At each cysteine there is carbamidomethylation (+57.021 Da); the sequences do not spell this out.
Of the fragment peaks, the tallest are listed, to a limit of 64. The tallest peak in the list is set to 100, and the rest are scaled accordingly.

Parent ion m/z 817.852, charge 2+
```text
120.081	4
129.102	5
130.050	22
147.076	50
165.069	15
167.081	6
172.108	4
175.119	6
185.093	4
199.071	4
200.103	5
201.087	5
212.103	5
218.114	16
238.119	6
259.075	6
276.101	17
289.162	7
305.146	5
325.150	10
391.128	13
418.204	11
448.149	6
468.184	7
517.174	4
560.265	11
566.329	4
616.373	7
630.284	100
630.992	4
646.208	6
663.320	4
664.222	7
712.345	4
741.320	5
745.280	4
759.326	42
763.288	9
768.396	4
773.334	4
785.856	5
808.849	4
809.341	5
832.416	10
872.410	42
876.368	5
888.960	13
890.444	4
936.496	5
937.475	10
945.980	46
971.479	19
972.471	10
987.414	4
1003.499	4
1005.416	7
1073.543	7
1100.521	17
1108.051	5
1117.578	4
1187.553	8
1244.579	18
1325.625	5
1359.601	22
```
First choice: M(+15.99)QDGSEVLEPDENR
Probability: 99%
Modifications: oxidation on M1
Elemental formula: C64H103N19O29S
Measured neutral mass: 1633.689 Da
Residues whose order the peaks leave open: M1-Q2, P10-D11
Labelled peaks: 175.12 y1 | 289.16 y2 | 418.20 y3 | 630.28 y5 | 759.33 y6 | 872.41 y7 | 971.48 y8 | 1100.52 y9 | 1187.55 y10 | 1244.58 y11 | 1359.60 y12 | 276.10 b2 | 391.13 b3 | 448.15 b4 | 664.22 b6 | 763.29 b7 | 876.37 b8 | 1005.42 b9 | 741.32 y6-H2O | 212.10 b2-CH4SO | 259.08 b2-NH3 | 517.17 b5-H2O | 646.21 b6-H2O | 745.28 b7-H2O | 987.41 b9-H2O | 785.86 p-CH4SO 2+ | 808.85 p-H2O 2+ | 809.34 p-NH3 2+

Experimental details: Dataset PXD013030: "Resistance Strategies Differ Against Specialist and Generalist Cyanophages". Sample details: organism: Synechococcus; treatment: cyanophage infection. The proteins underwent trypsin digestion. Data were collected with HCD fragmentation on Q Exactive.